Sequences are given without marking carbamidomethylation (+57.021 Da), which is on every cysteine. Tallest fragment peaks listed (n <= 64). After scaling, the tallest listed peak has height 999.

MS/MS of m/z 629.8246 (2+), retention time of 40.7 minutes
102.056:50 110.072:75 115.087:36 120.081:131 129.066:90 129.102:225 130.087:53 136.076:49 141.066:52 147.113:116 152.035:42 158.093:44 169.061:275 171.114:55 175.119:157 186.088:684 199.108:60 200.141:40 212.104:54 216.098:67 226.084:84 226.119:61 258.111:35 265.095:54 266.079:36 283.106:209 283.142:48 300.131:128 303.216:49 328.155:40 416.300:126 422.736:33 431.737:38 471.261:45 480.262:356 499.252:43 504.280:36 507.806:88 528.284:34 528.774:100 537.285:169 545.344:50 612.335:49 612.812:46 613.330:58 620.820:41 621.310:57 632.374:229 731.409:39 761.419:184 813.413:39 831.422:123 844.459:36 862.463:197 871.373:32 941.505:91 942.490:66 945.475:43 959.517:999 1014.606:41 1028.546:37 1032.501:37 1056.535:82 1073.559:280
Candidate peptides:
  GQNPTESEIRK, confident
Mods: none
Elemental formula: C51H87N17O20
Precursor mass error: +2.6 ppm
Matched intensity: 74%
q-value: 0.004
Protein: EF-hand domain-containing protein (DPMN_078217, A0A9D4BQB1)
Location: 40-50
Order not fixed by the main ion series: G1-Q2
What each peak is: 102.06 = immonium E, 129.10 = y1-H2O, 130.09 = y1-NH3, 147.11 = y1, 158.09 = a2, 169.06 = b2-NH3, 171.11 = int(PT-CO), 186.09 = b2, 199.11 = int(PT), 212.10 = int(NP), 283.11 = b3-NH3, 300.13 = b3, 303.22 = y2, 416.30 = y3, 422.74 = y7-H2O++, 431.74 = y7++, 471.26 = y8-H2O++, 480.26 = y8++, 528.28 = y9-H2O++, 528.77 = y9-NH3++, 537.29 = y9++, 545.34 = y4, 620.82 = precursor-H2O++, 621.31 = precursor-NH3++, 632.37 = y5, 761.42 = y6, 844.46 = y7-H2O, 862.46 = y7, 941.51 = y8-H2O, 942.49 = y8-NH3, 959.52 = y8, 1056.54 = y9-NH3, 1073.56 = y9

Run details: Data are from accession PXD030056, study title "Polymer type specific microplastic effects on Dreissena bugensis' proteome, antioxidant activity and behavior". Sample origin: Dreissena rostriformis bugensis. Experimental condition: material: digestive gland. Digested with trypsin. MS/MS acquired on Q Exactive HF-X.